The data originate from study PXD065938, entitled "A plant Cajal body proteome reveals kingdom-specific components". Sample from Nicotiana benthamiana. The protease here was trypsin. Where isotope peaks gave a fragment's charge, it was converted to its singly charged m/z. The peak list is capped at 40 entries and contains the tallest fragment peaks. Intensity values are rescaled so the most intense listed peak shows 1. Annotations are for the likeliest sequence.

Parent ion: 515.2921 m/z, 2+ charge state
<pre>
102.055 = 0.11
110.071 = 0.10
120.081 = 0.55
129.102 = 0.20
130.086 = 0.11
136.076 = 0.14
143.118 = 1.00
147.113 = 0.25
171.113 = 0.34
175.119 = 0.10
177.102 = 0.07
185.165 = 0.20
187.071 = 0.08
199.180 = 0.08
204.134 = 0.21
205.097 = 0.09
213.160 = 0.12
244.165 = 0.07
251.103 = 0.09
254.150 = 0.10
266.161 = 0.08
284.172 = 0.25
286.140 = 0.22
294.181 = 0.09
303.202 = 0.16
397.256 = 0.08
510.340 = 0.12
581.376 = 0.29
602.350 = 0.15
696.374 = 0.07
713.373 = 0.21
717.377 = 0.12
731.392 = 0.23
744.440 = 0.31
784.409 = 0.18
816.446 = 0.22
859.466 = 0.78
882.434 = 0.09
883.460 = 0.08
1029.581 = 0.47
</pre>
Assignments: y1 +K at 147.113 | y2 +H at 284.172 | y3 +L at 397.256 | y4 +L at 510.340 | y5 +A at 581.376 | y6 +Y at 744.440 | y7 +D at 859.466 | b2 +GL at 171.113 | b3 +D at 286.140 | b8 at 883.460 | y1-H2O at 129.102 | y1-NH3 at 130.086 | y2-H2O at 266.161 | a2 at 143.118 | H immonium at 110.071 | Y immonium at 136.076
Peptide call: GLDYALLHK
Probability: 0.99
Next best: none close
Formula: C48H76N12O13
Precursor mass error: +4.0 ppm
Bonds covered: 7 of 8
Order not fixed by the main ion series: G1-L2